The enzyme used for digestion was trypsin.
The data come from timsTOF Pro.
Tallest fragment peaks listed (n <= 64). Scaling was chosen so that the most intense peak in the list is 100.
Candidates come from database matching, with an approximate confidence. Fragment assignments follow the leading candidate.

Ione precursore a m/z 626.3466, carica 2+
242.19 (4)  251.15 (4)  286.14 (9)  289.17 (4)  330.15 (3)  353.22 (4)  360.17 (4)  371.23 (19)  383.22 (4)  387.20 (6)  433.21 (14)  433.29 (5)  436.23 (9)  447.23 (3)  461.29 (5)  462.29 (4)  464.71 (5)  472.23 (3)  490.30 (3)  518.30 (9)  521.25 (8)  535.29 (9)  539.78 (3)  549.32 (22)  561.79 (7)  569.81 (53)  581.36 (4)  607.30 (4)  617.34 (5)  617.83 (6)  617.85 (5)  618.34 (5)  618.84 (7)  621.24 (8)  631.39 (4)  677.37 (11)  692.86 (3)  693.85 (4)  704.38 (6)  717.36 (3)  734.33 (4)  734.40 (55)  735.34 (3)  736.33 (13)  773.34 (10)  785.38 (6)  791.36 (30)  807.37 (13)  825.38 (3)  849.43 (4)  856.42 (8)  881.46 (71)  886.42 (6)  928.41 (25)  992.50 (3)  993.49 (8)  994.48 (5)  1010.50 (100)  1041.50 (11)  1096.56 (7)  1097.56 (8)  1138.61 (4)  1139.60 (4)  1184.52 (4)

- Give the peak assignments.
  289.17 y2+, 436.23 y3+, 549.32 y4+, 677.37 y5+, 734.40 y6+, 881.46 y7+, 1010.50 y8+, 1138.61 y9+, 569.81 y9++, 242.19 b2+, 371.23 b3+, 518.30 b4+, 717.36 y6-NH3+, 992.50 y8-H2O+, 993.49 y8-NH3+, 353.22 b3-H2O+, 490.30 a4+, 617.34 precursor-H2O++, 617.83 precursor-NH3++

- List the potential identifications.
  IKEFGQLFNR (firm)

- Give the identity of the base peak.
  Peak at m/z 1010.50, assigned y8+: the last 8 residues (EFGQLFNR), charge 1+.

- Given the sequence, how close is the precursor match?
  The calculated m/z equals 626.3459; accordingly, the error equals +1.2 ppm.

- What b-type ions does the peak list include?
  b2, b3 and b4.